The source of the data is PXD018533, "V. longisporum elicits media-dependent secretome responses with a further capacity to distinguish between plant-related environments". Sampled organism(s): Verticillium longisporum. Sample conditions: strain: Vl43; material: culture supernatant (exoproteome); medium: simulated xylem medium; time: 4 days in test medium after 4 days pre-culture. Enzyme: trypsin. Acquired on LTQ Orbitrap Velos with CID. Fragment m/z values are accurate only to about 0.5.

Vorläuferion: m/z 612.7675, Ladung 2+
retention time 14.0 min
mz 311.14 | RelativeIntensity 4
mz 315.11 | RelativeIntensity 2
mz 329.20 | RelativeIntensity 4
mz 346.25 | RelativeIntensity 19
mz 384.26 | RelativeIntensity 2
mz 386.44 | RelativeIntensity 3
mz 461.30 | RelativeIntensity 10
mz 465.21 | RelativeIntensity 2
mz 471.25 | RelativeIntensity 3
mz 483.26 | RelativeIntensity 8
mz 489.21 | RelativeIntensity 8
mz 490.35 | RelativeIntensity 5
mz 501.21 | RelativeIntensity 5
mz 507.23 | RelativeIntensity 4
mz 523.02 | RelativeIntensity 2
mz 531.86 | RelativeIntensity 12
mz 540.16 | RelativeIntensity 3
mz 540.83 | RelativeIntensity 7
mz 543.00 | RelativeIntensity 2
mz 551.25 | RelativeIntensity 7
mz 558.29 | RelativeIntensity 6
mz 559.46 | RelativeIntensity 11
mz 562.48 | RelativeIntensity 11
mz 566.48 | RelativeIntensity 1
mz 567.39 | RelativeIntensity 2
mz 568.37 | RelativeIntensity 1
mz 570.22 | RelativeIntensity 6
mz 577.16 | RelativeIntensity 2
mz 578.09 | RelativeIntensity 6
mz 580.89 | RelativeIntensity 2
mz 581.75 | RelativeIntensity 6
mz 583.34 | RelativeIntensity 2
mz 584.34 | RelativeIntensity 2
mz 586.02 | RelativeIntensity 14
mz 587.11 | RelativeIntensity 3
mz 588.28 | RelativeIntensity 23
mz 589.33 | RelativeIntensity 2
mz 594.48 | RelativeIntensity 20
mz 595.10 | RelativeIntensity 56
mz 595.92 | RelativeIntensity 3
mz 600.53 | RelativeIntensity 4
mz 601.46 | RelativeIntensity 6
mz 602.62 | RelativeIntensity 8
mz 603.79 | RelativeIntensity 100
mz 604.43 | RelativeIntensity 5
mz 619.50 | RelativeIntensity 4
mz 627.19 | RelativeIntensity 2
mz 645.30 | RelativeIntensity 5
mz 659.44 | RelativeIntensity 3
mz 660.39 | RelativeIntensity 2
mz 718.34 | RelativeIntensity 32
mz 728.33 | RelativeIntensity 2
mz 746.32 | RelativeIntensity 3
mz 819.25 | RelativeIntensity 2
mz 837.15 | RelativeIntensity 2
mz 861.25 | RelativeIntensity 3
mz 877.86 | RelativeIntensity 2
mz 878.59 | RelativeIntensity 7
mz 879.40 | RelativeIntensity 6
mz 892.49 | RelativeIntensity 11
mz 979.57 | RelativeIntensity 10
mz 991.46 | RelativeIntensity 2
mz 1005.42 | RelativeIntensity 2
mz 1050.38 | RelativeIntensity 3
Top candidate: SGTTC(cam)VGTDGNR
Match probability: 99%
Calculated mass: 1223.5201 Da
Precursor error: +0.3 ppm
Intensity explained: 51%
Neutral mass: 1223.520 Da
Peak labels:
y3: 346.25
y4: 461.30
y5: 562.48
y6: 619.50
y7: 718.34
y8: 878.59
y9: 979.57
y10^2+: 540.83
b5: 507.23
b11: 1050.38
y6-H2O: 601.46
y10-H2O^2+: 531.86
b5-H2O: 489.21
b6-H2O: 588.28
b7-H2O: 645.30
b8-H2O: 746.32
p-H2O^2+: 603.79
b6-H2O iso1: 589.33